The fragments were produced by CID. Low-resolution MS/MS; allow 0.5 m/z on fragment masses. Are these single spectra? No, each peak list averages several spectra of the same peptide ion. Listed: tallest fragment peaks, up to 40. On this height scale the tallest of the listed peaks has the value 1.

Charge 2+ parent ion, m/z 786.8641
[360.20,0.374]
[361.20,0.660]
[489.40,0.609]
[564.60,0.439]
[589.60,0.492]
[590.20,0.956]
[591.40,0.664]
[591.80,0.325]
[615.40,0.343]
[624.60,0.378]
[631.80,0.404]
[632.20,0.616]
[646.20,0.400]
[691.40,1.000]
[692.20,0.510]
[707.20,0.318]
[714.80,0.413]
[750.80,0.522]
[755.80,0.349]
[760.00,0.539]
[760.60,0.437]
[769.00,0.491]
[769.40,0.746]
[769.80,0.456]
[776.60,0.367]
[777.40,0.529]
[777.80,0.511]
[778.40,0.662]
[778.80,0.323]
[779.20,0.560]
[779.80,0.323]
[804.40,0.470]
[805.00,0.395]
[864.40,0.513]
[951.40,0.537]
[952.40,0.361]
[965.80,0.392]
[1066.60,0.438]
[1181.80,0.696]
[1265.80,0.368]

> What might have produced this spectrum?
1) EYVTEM(ox)LTTQADR (prob. 0.99)

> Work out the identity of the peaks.
y3 361.20, y4 489.40, y5 590.20, y6 691.40, b6 769.40, precursor-H2O++ 777.80, y7 804.40, y8 951.40, y8 M+1 952.40, y10 1181.80